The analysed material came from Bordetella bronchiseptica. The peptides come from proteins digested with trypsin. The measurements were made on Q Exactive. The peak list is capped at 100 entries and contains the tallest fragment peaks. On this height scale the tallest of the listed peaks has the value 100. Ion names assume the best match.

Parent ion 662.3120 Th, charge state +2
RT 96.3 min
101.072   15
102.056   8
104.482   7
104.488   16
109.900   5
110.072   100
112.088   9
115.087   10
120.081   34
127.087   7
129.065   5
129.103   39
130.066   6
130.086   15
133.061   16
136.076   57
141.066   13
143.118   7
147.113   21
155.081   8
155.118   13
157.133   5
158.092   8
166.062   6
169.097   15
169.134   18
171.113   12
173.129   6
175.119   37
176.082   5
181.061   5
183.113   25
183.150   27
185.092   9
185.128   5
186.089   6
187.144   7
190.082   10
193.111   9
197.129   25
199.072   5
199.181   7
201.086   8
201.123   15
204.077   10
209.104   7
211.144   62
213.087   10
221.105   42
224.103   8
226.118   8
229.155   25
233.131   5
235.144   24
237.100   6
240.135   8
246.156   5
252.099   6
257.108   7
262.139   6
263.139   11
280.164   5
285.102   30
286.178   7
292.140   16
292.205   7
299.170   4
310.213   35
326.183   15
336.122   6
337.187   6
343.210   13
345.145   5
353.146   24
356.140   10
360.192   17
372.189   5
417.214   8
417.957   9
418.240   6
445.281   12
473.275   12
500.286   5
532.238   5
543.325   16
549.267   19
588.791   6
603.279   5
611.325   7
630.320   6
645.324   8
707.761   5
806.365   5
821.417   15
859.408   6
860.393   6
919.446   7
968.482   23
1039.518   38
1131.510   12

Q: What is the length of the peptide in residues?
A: 11 residues in total.

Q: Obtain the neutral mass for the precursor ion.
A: Take the m/z, subtract 1.00728, multiply what remains by 2, and you get 1322.609 Da.

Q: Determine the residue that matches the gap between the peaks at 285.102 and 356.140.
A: Gap 71.038: alanine (A), residue mass 71.037.

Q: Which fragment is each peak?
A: 175.119: y1; 246.156: y2; 343.210: y3; 543.325: y5; 821.417: y7; 968.482: y8; 1039.518: y9; 588.791: y10^2; 285.102: b2; 356.140: b3; 158.092: y1-NH3; 326.183: y3-NH3; 221.105: b2-CH4SO; 292.140: b3-CH4SO; 257.108: a2; 110.072: Imm-H; 112.088: Imm-R-NH3; 120.081: Imm-F; 136.076: Imm-Y

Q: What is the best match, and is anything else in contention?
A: M(+15.99)HAFYDSIPAR
Confidence: 99%

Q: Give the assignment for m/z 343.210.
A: m/z 343.210 is labelled y3, which refers to the last 3 residues (PAR), charge 1+.